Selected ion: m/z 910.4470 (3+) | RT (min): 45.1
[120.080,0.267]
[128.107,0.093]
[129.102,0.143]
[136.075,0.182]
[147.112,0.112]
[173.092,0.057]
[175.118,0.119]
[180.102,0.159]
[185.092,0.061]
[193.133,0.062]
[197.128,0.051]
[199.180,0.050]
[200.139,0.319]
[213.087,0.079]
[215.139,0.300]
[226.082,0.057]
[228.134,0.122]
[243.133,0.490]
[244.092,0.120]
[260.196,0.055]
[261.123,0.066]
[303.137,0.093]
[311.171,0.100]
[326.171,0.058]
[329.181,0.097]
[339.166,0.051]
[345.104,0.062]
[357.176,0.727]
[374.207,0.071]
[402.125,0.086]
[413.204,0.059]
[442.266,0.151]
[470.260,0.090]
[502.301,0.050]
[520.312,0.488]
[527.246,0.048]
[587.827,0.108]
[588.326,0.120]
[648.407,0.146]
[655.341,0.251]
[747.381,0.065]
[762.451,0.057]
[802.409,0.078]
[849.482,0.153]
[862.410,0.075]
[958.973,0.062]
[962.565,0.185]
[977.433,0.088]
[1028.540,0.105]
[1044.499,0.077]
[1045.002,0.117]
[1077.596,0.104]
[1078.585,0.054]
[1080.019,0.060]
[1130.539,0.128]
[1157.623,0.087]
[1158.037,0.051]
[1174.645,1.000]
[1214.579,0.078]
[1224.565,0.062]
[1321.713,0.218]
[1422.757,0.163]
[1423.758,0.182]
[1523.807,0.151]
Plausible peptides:
* LENITAGNN[Deamidated]DYTTFPDLSNKPYLK, favoured
* LENITAGN[Deamidated]NDYTTFPDLSNKPYLK, outside chance
Observed mass: 2728.319 Da
Assignments, assuming the first:
[120.080,0.267] immonium F
[128.107,0.093] ?
[129.102,0.143] y(1)-H2O
[136.075,0.182] immonium Y
[147.112,0.112] y(1)
[173.092,0.057] internal-TA
[175.118,0.119] ?
[180.102,0.159] ?
[185.092,0.061] internal-PD-CO
[193.133,0.062] ?
[197.128,0.051] ?
[199.180,0.050] ?
[200.139,0.319] internal-NI-CO
[213.087,0.079] internal-PD
[215.139,0.300] a(2)
[226.082,0.057] internal-EN-H2O
[228.134,0.122] internal-NI
[243.133,0.490] b(2)
[244.092,0.120] internal-EN
[260.196,0.055] y(2)
[261.123,0.066] internal-PY
[303.137,0.093] ?
[311.171,0.100] ?
[326.171,0.058] internal-PDL
[329.181,0.097] a(3)
[339.166,0.051] b(3)-H2O
[345.104,0.062] internal-NN[Deamidated]D
[357.176,0.727] b(3)
[374.207,0.071] internal-PYL
[402.125,0.086] internal-GNN[Deamidated]D
[413.204,0.059] internal-PDLS
[442.266,0.151] a(4)
[470.260,0.090] b(4)
[502.301,0.050] y(4)-H2O
[520.312,0.488] y(4)
[527.246,0.048] internal-PDLSN
[587.827,0.108] y(10)^2
[588.326,0.120] y(10)^2 iso1
[648.407,0.146] y(5)
[655.341,0.251] internal-PDLSNK
[747.381,0.065] ?
[762.451,0.057] y(6)
[802.409,0.078] ?
[849.482,0.153] y(7)
[862.410,0.075] ?
[958.973,0.062] y(16)^2
[962.565,0.185] y(8)
[977.433,0.088] ?
[1028.540,0.105] ?
[1044.499,0.077] y(18)^2
[1045.002,0.117] y(18)^2 iso1
[1077.596,0.104] y(9)
[1078.585,0.054] ?
[1080.019,0.060] y(19)^2
[1130.539,0.128] y(20)^2
[1157.623,0.087] y(10)-NH3
[1158.037,0.051] ?
[1174.645,1.000] y(10)
[1214.579,0.078] ?
[1224.565,0.062] ?
[1321.713,0.218] y(11)
[1422.757,0.163] y(12)
[1423.758,0.182] y(12) iso1
[1523.807,0.151] y(13)

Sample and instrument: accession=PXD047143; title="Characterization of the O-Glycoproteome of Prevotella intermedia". Taxonomy: Prevotella intermedia ATCC 25611 = DSM 20706. Proteins were subjected to digestion with trypsin. Spectra were acquired on Orbitrap Fusion Lumos.